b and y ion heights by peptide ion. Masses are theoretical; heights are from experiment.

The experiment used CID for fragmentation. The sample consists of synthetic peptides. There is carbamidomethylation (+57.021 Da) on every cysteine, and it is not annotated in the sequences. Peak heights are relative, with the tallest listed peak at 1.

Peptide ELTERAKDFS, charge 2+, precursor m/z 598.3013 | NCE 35
- 243.134|0.046 = b2
- 253.118|0.211 = y2
- 284.142|0.003 = y5++
- 315.166|0.012 = b5++
- 344.182|0.014 = b3
- 362.193|0.009 = y6++
- 368.145|0.080 = y3
- 472.246|0.331 = b8++
- 473.224|0.029 = b4
- 477.238|0.236 = y8++
- 496.240|0.070 = y4
- 533.780|0.282 = y9++
- 545.780|1.000 = b9++
- 567.277|0.190 = y5
- 629.325|0.052 = b5
- 700.362|0.100 = b6
- 723.378|0.118 = y6
- 828.457|0.391 = b7
- 852.421|0.079 = y7
- 943.484|0.349 = b8
- 953.469|0.272 = y8
- 1066.553|0.004 = y9
- 1090.553|0.011 = b9

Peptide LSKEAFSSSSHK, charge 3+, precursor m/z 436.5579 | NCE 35
- 147.113|0.053 = y1
- 186.106|0.003 = y3++
- 201.123|0.106 = b2
- 229.622|0.032 = y4++
- 229.634|0.032 = b4++
- 265.153|0.013 = b5++
- 273.138|0.184 = y5++
- 284.172|0.027 = y2
- 316.654|0.421 = y6++
- 338.687|0.176 = b6++
- 371.204|0.128 = y3
- 382.203|0.107 = b7++
- 390.188|0.110 = y7++
- 458.236|0.399 = y4
- 458.261|0.399 = b4
- 469.235|0.006 = b9++
- 490.228|0.125 = y9++
- 529.298|0.121 = b5
- 545.268|0.755 = y5
- 554.275|0.881 = y10++
- 581.280|0.219 = b11++
- 597.791|1.000 = y11++
- 632.300|0.557 = y6
- 676.366|0.250 = b6
- 763.398|0.082 = b7
- 779.368|0.027 = y7
- 850.405|0.035 = y8
- 850.430|0.035 = b8
- 937.463|0.001 = b9
- 979.448|0.051 = y9
- 1024.495|0.009 = b10

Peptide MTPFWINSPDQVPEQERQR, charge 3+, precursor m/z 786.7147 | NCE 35
- 230.143|0.005 = y3++
- 233.095|0.023 = b2
- 294.664|0.013 = y4++
- 303.178|0.012 = y2
- 330.148|0.011 = b3
- 358.694|0.038 = y5++
- 423.215|0.120 = y6++
- 459.279|0.030 = y3
- 471.741|0.129 = y7++
- 477.217|0.065 = b4
- 521.275|0.151 = y8++
- 585.305|0.227 = y9++
- 588.321|0.050 = y4
- 642.818|0.050 = y10++
- 663.296|0.215 = b5
- 691.345|0.426 = y11++
- 716.380|0.143 = y5
- 734.861|0.278 = y12++
- 776.380|0.235 = b6
- 791.882|0.230 = y13++
- 845.422|0.024 = y6
- 848.424|1.000 = y14++
- 890.423|0.084 = b7
- 942.475|0.177 = y7
- 977.455|0.046 = b8
- 1041.544|0.055 = y8
- 1074.508|0.033 = b9
- 1092.513|0.058 = b18++
- 1114.048|0.083 = y18++
- 1169.602|0.018 = y9
- 1189.535|0.013 = b10
- 1284.629|0.006 = y10
- 1317.593|0.035 = b11
- 1416.662|0.019 = b12
- 1642.757|0.008 = b14
- 1695.841|0.001 = y14

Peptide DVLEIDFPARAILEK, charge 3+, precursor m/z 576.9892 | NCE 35
- 195.123|0.001 = y3++
- 215.103|0.078 = b2
- 276.155|0.001 = y2
- 328.187|0.033 = b3
- 365.235|0.001 = y6++
- 389.239|0.001 = y3
- 449.279|0.017 = y8++
- 457.229|0.049 = b4
- 502.324|0.001 = y4
- 522.814|0.056 = y9++
- 570.313|0.009 = b5
- 580.327|0.001 = y10++
- 614.322|0.001 = b11++
- 636.869|0.135 = y11++
- 670.864|0.001 = b12++
- 685.340|0.008 = b6
- 701.390|0.351 = y12++
- 727.406|0.001 = b13++
- 729.462|0.001 = y6
- 757.932|1.000 = y13++
- 800.499|0.001 = y7
- 832.409|0.003 = b7
- 897.552|0.002 = y8
- 1000.499|0.001 = b9
- 1044.620|0.001 = y9

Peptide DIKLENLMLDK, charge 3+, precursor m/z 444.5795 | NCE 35
- 147.113|0.022 = y1
- 179.110|0.001 = b3++
- 188.116|0.007 = y3++
- 229.118|0.121 = b2
- 253.636|0.100 = y4++
- 262.140|0.035 = y2
- 300.174|0.020 = b5++
- 310.178|0.097 = y5++
- 357.195|0.130 = b6++
- 357.213|0.130 = b3
- 367.199|0.114 = y6++
- 375.224|0.550 = y3
- 413.737|0.369 = b7++
- 431.721|0.068 = y7++
- 470.297|0.119 = b4
- 479.257|0.125 = b8++
- 506.264|0.650 = y4
- 535.799|0.038 = b9++
- 552.310|1.000 = y9++
- 593.313|0.037 = b10++
- 599.340|0.053 = b5
- 608.852|0.018 = y10++
- 619.348|0.069 = y5
- 713.383|0.290 = b6
- 733.391|0.019 = y6
- 826.467|0.181 = b7
- 862.434|0.002 = y7
- 957.507|0.004 = b8
- 975.518|0.002 = y8

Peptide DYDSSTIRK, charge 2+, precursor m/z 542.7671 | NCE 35
- 259.176|0.073 = y4++
- 279.098|0.145 = b2
- 303.214|0.072 = y2
- 346.208|0.204 = y6++
- 394.124|0.266 = b3
- 403.722|0.275 = y7++
- 416.298|0.075 = y3
- 469.714|0.152 = b8++
- 481.157|0.081 = b4
- 485.254|1.000 = y8++
- 517.346|0.149 = y4
- 568.189|0.026 = b5
- 604.378|0.157 = y5
- 669.236|0.022 = b6
- 691.410|0.462 = y6
- 782.320|0.009 = b7
- 806.437|0.319 = y7
- 938.421|0.151 = b8